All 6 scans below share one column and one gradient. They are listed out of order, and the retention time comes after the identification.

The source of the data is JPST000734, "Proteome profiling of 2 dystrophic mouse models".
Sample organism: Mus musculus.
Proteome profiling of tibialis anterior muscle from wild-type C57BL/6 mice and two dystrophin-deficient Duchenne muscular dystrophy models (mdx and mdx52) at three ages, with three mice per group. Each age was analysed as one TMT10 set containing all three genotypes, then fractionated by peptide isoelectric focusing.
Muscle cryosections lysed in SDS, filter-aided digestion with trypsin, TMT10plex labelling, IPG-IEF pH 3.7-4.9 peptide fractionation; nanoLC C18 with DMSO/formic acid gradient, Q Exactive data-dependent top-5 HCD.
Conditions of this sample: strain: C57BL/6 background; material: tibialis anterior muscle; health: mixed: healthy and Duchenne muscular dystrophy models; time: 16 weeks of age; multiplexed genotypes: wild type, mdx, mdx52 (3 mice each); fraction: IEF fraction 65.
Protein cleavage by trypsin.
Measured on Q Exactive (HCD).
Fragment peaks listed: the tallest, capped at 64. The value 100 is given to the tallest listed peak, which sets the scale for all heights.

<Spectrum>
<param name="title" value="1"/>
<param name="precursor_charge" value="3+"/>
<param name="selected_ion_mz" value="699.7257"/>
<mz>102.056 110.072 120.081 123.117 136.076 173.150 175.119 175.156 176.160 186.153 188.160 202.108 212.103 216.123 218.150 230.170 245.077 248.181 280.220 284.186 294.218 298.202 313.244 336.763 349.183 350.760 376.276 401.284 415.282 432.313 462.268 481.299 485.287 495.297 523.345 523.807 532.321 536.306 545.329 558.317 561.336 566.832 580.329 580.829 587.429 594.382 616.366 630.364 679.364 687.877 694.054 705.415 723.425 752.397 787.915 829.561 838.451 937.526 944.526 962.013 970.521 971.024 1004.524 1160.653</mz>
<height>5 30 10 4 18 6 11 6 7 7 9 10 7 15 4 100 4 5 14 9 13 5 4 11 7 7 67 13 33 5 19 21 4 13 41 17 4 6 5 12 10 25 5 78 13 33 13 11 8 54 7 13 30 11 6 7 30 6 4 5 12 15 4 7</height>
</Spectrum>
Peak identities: 376.276: y1 +K[+229.1629] | 523.345: y2 +F | 594.382: y3 +A | 723.425: y4 +E | 838.451: y5 +D | 937.526: y6 +V | 587.429: b1 +[+229.1629]-K[+229.1629] | 294.218: b1^2 | 350.760: b2^2 +L | 829.561: b3 +E | 415.282: b3^2 | 495.297: b4^2 +C[+57.0215] | 523.807: b5^2 +G | 1160.653: b6 +N | 580.829: b6^2 | 630.364: b7^2 +V | 687.877: b8^2 +D | 752.397: b9^2 +E | 787.915: b10^2 +A | 705.415: y4-18 | 679.364: b8-17^2 | 694.054: precursor-17^3 | 245.077: internal DE | 102.056: imm(E) | 120.081: imm(F) | 230.170: whole tag
Top candidate: [+229.1629]-K[+229.1629]LEC[+57.0215]GNVDEAFK[+229.1629]
Confidence in the match: 0.99
Other possibilities: none
Recorded at 38.0 min

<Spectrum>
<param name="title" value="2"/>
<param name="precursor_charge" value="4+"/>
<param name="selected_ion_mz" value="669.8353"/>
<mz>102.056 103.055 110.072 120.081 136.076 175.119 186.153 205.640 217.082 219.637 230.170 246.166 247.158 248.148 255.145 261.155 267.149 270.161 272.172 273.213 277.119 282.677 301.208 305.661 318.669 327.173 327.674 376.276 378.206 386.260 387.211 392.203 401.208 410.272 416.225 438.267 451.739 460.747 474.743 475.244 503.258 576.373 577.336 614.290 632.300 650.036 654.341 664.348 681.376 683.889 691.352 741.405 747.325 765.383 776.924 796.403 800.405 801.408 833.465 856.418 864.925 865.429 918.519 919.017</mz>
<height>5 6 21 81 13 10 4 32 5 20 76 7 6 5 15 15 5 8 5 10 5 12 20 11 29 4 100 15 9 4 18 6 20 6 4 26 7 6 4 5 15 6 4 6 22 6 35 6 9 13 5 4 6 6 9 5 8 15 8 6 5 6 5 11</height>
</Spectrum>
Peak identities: 175.119: y1 +R | 272.172: y2 +P | 416.225: y4 +GS | 503.258: y5 +S | 632.300: y6 +E | 747.325: y7 +D | 691.352: y10^2 +K[+229.1629]NY | 800.405: y12^2 +AF | 864.925: y13^2 +E | 301.208: b1 +[+229.1629]-A | 438.267: b2 +H | 219.637: b2^2 | 270.161: b3^2 +T | 654.341: b4 +D | 327.674: b4^2 | 801.408: b5 +F | 401.208: b5^2 | 474.743: b6^2 +F | 255.145: y2-17 | 614.290: y6-18 | 856.418: y13-17^2 | 261.155: b3-18^2 | 318.669: b4-18^2 | 392.203: b5-18^2 | 273.213: a1 | 410.272: a2 | 217.082: internal TD | 277.119: internal FE | 576.373: internal AFK[+229.1629] | 102.056: imm(E) | 110.072: imm(H) | 120.081: imm(F) | 136.076: imm(Y) | 230.170: whole tag | 865.429: y13^2 isotope
Top candidate: [+229.1629]-AHTDFFEAFK[+229.1629]NYDESGSPR
Confidence in the match: 0.99
Other possibilities: none
Recorded at 45.7 min

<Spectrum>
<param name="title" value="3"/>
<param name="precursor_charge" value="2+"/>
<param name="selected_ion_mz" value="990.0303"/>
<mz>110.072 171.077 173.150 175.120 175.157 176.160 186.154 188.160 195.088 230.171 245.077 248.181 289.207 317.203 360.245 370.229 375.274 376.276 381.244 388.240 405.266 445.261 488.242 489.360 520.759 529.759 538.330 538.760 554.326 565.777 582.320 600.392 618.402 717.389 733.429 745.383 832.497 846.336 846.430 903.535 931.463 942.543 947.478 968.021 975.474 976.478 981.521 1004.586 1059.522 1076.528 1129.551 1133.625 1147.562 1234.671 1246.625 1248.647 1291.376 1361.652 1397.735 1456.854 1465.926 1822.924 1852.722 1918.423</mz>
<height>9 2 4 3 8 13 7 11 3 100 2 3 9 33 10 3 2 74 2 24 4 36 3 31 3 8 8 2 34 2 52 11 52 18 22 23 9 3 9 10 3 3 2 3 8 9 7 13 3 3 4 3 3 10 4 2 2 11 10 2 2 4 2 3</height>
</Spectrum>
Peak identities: 376.276: y1 +K[+229.1629] | 489.360: y2 +I | 618.402: y3 +E | 733.429: y4 +D | 832.497: y5 +V | 903.535: y6 +A | 1004.586: y7 +T | 1133.625: y8 +E | 1234.671: y9 +T | 1397.735: y10 +Y | 317.203: b1 +[+229.1629]-S | 388.240: b2 +A | 445.261: b3 +G | 582.320: b4 +H | 745.383: b5 +Y | 846.430: b6 +T | 975.474: b7 +E | 488.242: b7^2 | 1076.528: b8 +T | 538.760: b8^2 | 1147.562: b9 +A | 1246.625: b10 +V | 1361.652: b11 +D | 600.392: y3-18 | 370.229: b2-18 | 529.759: b8-18^2 | 1129.551: b9-18 | 289.207: a1 | 360.245: a2 | 554.326: a4 | 717.389: a5 | 947.478: a7 | 981.521: precursor-17^2 | 195.088: internal GH | 245.077: internal DE | 110.072: imm(H) | 230.171: whole tag | 976.478: b7 isotope
Top candidate: [+229.1629]-SAGHYTETAVDEIK[+229.1629]
Confidence in the match: 0.99
Other possibilities: none
Recorded at 34.1 min

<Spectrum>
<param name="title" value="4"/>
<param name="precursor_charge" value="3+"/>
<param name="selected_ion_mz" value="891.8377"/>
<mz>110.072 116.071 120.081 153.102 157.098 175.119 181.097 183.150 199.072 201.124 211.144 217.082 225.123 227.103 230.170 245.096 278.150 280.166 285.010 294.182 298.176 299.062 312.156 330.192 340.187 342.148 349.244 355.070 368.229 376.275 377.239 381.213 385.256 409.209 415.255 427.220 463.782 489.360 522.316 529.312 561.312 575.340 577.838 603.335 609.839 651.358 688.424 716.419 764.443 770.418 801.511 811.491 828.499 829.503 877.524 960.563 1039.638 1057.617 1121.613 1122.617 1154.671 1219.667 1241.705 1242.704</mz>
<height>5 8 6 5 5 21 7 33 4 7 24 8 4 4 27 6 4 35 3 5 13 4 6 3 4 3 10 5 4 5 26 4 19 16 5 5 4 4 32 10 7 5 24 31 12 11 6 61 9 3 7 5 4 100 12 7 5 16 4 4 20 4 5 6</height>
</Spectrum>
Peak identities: 175.119: y1 +R | 385.256: y3 +PL | 522.316: y4 +H | 651.358: y5 +E | 764.443: y6 +I | 877.524: y7 +L | 1121.613: y9 +PM[+15.9949] | 561.312: y9^2 | 609.839: y10^2 +P | 377.239: b1 +[+229.1629]-F | 603.335: b3 +PE | 716.419: b4 +L | 829.503: b5 +L | 1039.638: b7 +PL | 368.229: y3-17 | 960.563: y8-64 | 1057.617: y9-64 | 529.312: y9-64^2 | 1154.671: y10-64 | 577.838: y10-64^2 | 1241.705: y11-64 | 811.491: b5-18 | 349.244: a1 | 575.340: a3 | 688.424: a4 | 801.511: a5 | 183.150: internal LP-28 | 199.072: internal SE-18 | 201.124: internal LS | 211.144: internal LP | 217.082: internal SE | 227.103: internal PE | 245.096: internal PM[+15.9949] | 280.166: internal PLS-18 | 298.176: internal PLS | 340.187: internal PEL | 342.148: internal PPM[+15.9949] | 427.220: internal PLSE | 110.072: imm(H) | 120.081: imm(F) | 230.170: whole tag | 1122.617: y9 isotope | 1242.704: y11-64 isotope
Top candidate: [+229.1629]-FPELLPLSELSPPM[+15.9949]LIEHPLR
Confidence in the match: 0.99
Other possibilities: none
Recorded at 59.8 min

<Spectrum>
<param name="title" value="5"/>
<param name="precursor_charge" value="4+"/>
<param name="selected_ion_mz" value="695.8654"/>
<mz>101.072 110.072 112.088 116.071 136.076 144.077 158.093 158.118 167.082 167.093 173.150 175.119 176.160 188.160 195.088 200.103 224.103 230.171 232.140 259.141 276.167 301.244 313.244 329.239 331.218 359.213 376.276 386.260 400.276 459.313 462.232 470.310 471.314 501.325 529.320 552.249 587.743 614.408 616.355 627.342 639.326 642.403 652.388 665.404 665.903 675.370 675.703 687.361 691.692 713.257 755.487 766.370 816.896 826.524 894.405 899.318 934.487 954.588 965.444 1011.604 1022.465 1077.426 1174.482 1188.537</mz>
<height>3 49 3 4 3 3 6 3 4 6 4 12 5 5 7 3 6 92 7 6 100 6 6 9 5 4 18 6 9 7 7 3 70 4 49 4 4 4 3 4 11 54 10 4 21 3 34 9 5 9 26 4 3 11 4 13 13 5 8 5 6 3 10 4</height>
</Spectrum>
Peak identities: 175.119: y1 +R | 276.167: y2 +T | 462.232: y4 +AD | 1077.426: y9 | 1174.482: y10 +P | 587.743: y10^2 | 766.370: y11^2 +K[+229.1629] | 816.896: y12^2 +T | 329.239: b1 +[+229.1629]-V | 400.276: b2 +A | 529.320: b3 +E | 642.403: b4 +L | 755.487: b5 +L | 826.524: b6 +A | 954.588: b7 +Q | 1011.604: b8 +G | 158.093: y1-17 | 259.141: y2-17 | 616.355: b10-18^2 | 301.244: a1 | 501.325: a3 | 614.408: a4 | 167.093: internal GH-28 | 195.088: internal GH | 200.103: internal AQ | 459.313: internal TK[+229.1629] | 713.257: internal PPEC[+57.0215]ND | 101.072: imm(Q) | 110.072: imm(H) | 112.088: imm(R-17) | 230.171: whole tag
Top candidate: [+229.1629]-VAELLAQGHTK[+229.1629]PPEC[+57.0215]NDADTR
Confidence in the match: 0.99
Other possibilities: none
Recorded at 37.0 min

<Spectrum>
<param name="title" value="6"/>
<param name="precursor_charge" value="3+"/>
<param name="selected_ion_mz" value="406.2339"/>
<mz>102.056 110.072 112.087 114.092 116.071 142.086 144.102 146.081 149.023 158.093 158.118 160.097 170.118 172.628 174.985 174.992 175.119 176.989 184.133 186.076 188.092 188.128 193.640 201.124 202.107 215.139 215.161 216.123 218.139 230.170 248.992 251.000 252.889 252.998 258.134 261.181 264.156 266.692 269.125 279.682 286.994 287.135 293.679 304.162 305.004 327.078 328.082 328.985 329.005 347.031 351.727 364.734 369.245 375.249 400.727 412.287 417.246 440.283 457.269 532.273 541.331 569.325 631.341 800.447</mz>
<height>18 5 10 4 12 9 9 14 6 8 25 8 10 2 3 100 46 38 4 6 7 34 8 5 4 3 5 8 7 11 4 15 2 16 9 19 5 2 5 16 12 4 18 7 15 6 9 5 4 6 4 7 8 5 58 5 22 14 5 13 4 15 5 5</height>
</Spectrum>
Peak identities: 175.119: y1 +R | 304.162: y2 +E | 417.246: y3 +L | 532.273: y4 +D | 631.341: y5 +V | 193.640: b1^2 +[+229.1629]-R | 293.679: b3^2 +AE | 800.447: b5 +VD | 400.727: b5^2 | 457.269: b6^2 +L | 158.093: y1-17 | 287.135: y2-17 | 440.283: b2-17 | 569.325: b3-17 | 102.056: imm(E) | 112.087: imm(R-17) | 230.170: whole tag
Top candidate: [+229.1629]-RAEVDLER
Confidence in the match: 0.99
Other possibilities: none
Recorded at 19.2 min